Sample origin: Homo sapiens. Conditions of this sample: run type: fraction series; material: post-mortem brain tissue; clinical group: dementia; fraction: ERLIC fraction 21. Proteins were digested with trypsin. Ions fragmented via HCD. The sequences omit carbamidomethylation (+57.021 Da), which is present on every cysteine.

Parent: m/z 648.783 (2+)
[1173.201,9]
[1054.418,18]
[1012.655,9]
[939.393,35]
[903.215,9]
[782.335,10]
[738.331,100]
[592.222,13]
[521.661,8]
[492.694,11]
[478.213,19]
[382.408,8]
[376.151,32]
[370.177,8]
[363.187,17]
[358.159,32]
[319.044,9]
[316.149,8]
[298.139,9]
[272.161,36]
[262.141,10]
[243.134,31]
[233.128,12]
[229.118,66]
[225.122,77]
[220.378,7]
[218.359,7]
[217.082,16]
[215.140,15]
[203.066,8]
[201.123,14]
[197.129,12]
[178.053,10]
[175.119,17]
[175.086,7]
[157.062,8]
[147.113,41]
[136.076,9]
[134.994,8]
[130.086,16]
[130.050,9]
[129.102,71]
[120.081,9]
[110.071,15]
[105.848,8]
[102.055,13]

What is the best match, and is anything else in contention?
[Acetyl]-SIDSNPYDTDK, probability 99%

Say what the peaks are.
147.113 y1
262.141 y2
363.187 y3
478.213 y4
738.331 y6
939.393 y8
1054.418 y9
130.050 b1
243.134 b2
358.159 b3
129.102 y1-H2O
130.086 y1-NH3
225.122 b2-H2O
102.055 a1
215.140 a2
201.123 int(ID-CO)
203.066 int(DS)
217.082 int(DT)
229.118 int(ID)
298.139 int(IDS-H2O)
316.149 int(IDS)
376.151 int(PYD)
592.222 int(PYDTD)
136.076 immonium Y